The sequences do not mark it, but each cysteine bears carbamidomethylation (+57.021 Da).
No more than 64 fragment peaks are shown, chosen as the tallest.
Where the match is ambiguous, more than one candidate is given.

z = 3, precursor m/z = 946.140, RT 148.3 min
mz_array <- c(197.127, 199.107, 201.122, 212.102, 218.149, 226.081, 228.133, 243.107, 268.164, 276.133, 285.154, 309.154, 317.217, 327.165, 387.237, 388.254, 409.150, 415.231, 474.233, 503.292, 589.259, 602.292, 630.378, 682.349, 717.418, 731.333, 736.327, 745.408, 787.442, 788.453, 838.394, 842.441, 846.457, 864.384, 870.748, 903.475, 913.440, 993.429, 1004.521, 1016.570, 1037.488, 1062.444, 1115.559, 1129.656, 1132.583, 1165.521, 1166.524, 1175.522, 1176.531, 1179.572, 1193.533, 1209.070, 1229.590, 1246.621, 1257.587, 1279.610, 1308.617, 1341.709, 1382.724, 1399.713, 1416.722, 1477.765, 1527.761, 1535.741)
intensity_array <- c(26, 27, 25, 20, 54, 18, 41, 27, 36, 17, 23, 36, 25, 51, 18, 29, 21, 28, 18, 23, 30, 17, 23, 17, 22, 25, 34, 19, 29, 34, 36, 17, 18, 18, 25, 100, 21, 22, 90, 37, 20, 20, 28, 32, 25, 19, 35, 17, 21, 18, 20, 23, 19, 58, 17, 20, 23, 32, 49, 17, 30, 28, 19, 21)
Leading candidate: FDPTQFQESIVQGLNQTGTDLEAVAK - 0.99
Chemical formula: C124H194N32O44; Intensity explained: 57%; Measured neutral mass: 2835.398 Da; Residues the ladder does not order: F1-Q5, S9-I10, V11-Q12, G13-L14, L21-E22, A25-K26
Fragment assignments: {"218.15": "y2", "317.22": "y3", "388.25": "y4", "630.38": "y6", "745.41": "y7", "846.46": "y8", "903.48": "y9", "1004.52": "y10", "1132.58": "y11", "1246.62": "y12", "1416.72": "y14", "589.26": "b5", "736.33": "b6", "864.38": "b7", "993.43": "b8", "1193.53": "b10", "201.12": "y2-NH3", "1115.56": "y11-NH3", "1229.59": "y12-NH3", "1527.76": "y15-NH3", "1062.44": "b9-H2O", "1175.52": "b10-H2O", "199.11": "internal-PT", "228.13": "internal-VQ", "243.11": "internal-NQ", "276.13": "internal-QF", "285.15": "internal-VQG", "309.15": "internal-PTQ-H2O", "327.17": "internal-PTQ", "474.23": "internal-PTQF", "602.29": "internal-PTQFQ", "731.33": "internal-PTQFQE", "1176.53": "b10-H2O isotope"}

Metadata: The sample under study is from Sparus aurata. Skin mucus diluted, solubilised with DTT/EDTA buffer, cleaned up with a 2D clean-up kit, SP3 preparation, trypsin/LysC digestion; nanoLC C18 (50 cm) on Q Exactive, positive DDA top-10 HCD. Conditions of this sample: material: skin mucus; treatment: hypoxia. The sample was digested using trypsin. Recorded on Q Exactive.